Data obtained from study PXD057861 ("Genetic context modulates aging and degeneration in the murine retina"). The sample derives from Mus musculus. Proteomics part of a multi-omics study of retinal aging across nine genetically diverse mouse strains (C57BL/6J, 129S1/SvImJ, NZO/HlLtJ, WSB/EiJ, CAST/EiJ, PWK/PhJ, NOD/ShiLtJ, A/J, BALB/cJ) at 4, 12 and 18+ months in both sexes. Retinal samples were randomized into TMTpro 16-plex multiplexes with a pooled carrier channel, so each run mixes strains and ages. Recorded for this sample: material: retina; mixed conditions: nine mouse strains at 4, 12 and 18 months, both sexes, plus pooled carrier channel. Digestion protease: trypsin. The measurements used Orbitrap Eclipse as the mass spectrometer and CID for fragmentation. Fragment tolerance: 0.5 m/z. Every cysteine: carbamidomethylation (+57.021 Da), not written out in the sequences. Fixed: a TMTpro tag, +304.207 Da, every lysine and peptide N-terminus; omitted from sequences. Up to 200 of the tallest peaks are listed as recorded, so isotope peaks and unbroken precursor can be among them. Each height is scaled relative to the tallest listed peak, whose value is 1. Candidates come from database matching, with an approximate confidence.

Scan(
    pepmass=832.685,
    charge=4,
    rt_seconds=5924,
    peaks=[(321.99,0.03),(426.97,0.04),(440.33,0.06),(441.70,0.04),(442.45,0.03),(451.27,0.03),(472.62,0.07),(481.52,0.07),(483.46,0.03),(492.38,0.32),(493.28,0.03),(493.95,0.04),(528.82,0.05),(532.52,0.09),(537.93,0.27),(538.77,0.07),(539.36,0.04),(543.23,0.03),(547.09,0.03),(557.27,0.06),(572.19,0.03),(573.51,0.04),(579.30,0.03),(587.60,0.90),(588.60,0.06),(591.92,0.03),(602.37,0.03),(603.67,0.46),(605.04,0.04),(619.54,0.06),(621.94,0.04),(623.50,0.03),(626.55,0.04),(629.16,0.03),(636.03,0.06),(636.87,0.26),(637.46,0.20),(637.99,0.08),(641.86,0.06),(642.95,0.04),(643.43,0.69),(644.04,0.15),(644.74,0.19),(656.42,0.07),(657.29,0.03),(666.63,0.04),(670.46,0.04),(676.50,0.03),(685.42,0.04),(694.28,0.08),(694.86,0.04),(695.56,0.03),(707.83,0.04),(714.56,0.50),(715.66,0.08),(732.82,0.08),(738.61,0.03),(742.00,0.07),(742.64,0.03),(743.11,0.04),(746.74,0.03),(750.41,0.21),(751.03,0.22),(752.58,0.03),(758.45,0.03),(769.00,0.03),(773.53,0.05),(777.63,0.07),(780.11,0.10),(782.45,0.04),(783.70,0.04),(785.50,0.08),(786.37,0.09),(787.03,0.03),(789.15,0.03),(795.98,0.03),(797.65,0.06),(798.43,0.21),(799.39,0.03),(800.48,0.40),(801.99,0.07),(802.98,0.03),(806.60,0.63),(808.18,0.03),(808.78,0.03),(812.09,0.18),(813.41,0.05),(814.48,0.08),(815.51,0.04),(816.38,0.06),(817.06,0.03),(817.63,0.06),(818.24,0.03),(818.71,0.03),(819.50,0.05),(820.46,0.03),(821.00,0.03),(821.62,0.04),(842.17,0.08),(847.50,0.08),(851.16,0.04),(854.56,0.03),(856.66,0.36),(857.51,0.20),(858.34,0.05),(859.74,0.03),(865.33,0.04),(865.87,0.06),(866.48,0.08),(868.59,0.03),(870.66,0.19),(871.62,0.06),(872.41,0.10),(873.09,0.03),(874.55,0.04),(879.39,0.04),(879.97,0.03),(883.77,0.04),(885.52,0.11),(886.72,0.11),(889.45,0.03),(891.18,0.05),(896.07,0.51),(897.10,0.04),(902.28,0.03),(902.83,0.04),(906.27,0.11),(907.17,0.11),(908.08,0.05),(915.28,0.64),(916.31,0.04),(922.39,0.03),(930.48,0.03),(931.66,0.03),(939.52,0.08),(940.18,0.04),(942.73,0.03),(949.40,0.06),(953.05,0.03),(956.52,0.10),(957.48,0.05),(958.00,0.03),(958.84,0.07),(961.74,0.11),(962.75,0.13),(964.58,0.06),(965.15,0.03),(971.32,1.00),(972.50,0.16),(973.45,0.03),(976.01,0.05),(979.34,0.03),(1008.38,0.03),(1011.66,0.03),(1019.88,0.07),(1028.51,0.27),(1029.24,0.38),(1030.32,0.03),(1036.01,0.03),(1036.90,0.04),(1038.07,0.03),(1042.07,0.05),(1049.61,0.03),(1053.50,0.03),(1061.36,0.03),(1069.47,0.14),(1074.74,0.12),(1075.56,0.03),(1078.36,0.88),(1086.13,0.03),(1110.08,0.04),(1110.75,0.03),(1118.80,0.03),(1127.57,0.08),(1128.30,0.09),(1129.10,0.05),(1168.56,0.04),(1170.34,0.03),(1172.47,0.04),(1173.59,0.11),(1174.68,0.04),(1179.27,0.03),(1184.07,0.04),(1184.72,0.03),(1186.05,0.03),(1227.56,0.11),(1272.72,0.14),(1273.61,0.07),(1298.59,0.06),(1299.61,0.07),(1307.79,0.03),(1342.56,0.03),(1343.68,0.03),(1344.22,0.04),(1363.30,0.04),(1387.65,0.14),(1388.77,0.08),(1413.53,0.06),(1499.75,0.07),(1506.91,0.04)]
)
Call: QVAPTCLVVDPSSAVPTENSTGVAPGSLNR
Match confidence: 0.90
Close rivals: nothing close
Calculated monoisotopic mass: 3326.7101 Da
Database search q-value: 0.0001
Species: Mus musculus
Observed mass: 3326.711 Da
Order not fixed by the main ion series: Q1-V2, P4-C6, P11-V15, P16-T21, G22-V23, P25-R30
Ion assignments:
643.43  y6
714.56  y7
870.66  y9
750.41  y15++
971.32  y20++
1028.51  y21++
1078.36  y22++
1127.57  y23++
532.52  b2
603.67  b3
961.74  b6
1074.74  b7
1272.72  b9
915.28  b15++
906.27  b15-H2O++
715.66  y7 iso1
871.62  y9 iso1
1075.56  b7 iso1
1273.61  b9 iso1